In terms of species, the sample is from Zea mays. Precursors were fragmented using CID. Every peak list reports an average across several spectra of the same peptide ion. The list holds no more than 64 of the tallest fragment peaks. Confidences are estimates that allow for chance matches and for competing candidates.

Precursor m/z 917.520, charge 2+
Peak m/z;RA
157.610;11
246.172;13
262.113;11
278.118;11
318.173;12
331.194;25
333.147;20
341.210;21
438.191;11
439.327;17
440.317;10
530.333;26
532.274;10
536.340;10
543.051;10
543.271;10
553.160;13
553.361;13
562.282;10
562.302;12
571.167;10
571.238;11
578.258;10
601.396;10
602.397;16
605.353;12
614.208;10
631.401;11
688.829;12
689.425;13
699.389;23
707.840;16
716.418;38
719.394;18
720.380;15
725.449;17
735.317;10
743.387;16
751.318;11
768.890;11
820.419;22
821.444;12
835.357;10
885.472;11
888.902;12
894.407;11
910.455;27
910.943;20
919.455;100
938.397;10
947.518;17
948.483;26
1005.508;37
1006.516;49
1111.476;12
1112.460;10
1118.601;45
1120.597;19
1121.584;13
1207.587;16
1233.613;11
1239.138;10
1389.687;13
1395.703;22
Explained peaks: y(7) = 719.394, y(8) = 820.419, y(10) = 948.483, y(11) = 1005.508, y(12) = 1118.601, y(14) = 1395.703, b(4) = 439.327, b(5) = 553.361, b(6) = 716.418, b(5)-NH3 = 536.340, b(6)-NH3 = 699.389, int. LLN = 341.210
Candidates: {"VLLLNYIGGATN(+0.98)TGIVSK": "fairly high, 90%"}
Molecular formula: C83H140N20O26
Share of listed intensity explained: 27%